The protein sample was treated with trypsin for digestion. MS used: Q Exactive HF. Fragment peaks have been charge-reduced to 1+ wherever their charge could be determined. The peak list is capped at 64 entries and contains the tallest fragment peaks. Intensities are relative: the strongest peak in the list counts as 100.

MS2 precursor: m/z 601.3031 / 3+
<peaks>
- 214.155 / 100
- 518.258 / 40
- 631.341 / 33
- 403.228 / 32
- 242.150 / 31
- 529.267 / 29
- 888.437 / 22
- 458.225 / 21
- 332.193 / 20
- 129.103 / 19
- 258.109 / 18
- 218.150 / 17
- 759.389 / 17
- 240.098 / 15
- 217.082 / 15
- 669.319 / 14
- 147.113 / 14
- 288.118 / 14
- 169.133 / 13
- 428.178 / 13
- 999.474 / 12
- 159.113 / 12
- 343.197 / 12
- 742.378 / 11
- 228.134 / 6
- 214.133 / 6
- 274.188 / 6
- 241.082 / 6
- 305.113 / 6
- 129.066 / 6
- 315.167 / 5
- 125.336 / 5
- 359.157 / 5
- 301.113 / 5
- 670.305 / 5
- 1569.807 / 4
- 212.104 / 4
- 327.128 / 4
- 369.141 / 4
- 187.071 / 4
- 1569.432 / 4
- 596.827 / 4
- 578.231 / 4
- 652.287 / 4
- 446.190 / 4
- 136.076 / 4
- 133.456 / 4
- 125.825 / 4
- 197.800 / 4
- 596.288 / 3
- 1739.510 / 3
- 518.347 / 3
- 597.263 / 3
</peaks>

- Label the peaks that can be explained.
  y1 +K = 147.113, y2 +A = 218.150, y3 +N = 332.193, y4 +A = 403.228, y5 +D = 518.258, y6 +L = 631.341, y8 +EQ = 888.437, b1 +(cam)-A = 129.066, b2 +I = 242.150, b3 +T = 343.197, b4 +D = 458.225, b5 +A = 529.267, y1-H2O = 129.103, y3-NH3 = 315.167, y7-NH3 = 742.378, y9-NH3 = 999.474, b7-H2O = 669.319, a2 = 214.155, int(DA) = 187.071, int(TD) = 217.082, int(VQ) = 228.134, int(QE-H2O) = 240.098, int(QE) = 258.109, int(TDA) = 288.118, int(DAN) = 301.113, int(TDAA) = 359.157

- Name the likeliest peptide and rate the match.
  (cam)-AITDAASVQEQLDANAK 85%

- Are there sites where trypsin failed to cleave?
  Zero.

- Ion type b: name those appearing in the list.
  b1, b2, b3, b4 and b5.